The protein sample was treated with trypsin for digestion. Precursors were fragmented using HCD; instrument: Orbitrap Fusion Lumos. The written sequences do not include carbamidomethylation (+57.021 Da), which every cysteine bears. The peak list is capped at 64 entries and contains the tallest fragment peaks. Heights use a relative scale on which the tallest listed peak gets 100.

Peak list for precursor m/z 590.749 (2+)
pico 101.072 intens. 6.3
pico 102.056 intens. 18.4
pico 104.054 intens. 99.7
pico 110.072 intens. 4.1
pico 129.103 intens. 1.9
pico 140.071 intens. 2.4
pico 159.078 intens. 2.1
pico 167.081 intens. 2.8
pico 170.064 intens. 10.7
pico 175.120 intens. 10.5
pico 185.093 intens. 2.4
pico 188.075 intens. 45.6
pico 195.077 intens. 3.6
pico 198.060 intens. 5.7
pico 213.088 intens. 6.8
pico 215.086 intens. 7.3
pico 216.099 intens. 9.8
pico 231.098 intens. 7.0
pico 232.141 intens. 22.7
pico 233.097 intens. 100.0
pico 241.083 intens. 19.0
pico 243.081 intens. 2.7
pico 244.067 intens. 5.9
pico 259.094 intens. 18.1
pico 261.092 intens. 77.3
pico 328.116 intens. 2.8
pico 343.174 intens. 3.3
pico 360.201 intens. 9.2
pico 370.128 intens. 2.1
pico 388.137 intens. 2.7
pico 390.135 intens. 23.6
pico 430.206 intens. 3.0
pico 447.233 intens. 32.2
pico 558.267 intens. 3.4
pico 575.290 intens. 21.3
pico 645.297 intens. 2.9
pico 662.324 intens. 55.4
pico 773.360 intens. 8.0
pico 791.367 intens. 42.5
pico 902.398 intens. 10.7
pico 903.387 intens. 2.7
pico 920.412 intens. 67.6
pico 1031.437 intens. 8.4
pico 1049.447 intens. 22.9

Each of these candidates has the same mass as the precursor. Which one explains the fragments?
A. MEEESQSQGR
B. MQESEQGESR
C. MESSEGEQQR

Answer: A (MEEESQSQGR).

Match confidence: secure, 99%
Identified fragments: 101.072: imm Q | 102.056: imm E | 104.054: imm M | 175.120: y1 | 216.099: int(SQ) | 231.098: int(EE-CO) | 232.141: y2 | 233.097: a2 | 241.083: int(EE-H2O) | 243.081: b2-H2O | 259.094: int(EE) | 261.092: b2 | 343.174: y3-NH3 | 360.201: y3 | 370.128: int(EEE-H2O) | 388.137: int(EEE) | 390.135: b3 | 430.206: y4-NH3 | 447.233: y4 | 558.267: y5-NH3 | 575.290: y5 | 645.297: y6-NH3 | 662.324: y6 | 773.360: y7-H2O | 791.367: y7 | 902.398: y8-H2O | 903.387: y8-NH3 | 920.412: y8 | 1031.437: y9-H2O | 1049.447: y9